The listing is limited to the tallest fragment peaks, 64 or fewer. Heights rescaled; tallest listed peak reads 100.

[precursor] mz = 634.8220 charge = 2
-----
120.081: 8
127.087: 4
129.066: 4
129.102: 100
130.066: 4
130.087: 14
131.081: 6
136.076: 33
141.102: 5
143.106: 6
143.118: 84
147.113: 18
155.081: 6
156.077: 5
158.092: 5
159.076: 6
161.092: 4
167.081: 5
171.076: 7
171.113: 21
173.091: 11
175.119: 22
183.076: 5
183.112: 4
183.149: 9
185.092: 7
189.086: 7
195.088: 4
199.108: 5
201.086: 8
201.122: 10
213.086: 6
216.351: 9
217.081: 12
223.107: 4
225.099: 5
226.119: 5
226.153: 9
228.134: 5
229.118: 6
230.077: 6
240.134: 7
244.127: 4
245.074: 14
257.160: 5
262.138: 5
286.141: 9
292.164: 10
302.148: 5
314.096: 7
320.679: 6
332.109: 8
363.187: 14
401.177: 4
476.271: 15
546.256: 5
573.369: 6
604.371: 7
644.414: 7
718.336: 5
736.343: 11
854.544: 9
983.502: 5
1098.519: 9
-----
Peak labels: 147.113 = y1 +K; 262.138 = y2 +D; 363.187 = y3 +T; 476.271 = y4 +I; 604.371 = y5 +K; 983.502 = y8 +ESY; 1098.519 = y9 +D; 171.113 = b2 +GI; 286.141 = b3 +D; 129.102 = y1-H2O; 130.087 = y1-NH3; 244.127 = y2-H2O; 143.118 = a2; 314.096 = internal DES-H2O; 332.109 = internal DES; 136.076 = immonium Y
Peptide call: GIDESYKITDK
Estimated probability: 0.99
Mods: none
Elemental formula: C55H89N13O21
Explained intensity: 52%
Cleavages seen: 7 of 10
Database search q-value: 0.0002
Neutral mass: 1267.629 Da
Order not fixed by the main ion series: G1-I2, E4-Y6

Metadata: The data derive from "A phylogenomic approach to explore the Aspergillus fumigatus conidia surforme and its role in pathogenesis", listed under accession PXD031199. Sample details: material: conidial surface peptides (trypsin shaving); medium: potato dextrose agar. The peptides come from proteins digested with trypsin. Instrument for these spectra: Q Exactive HF.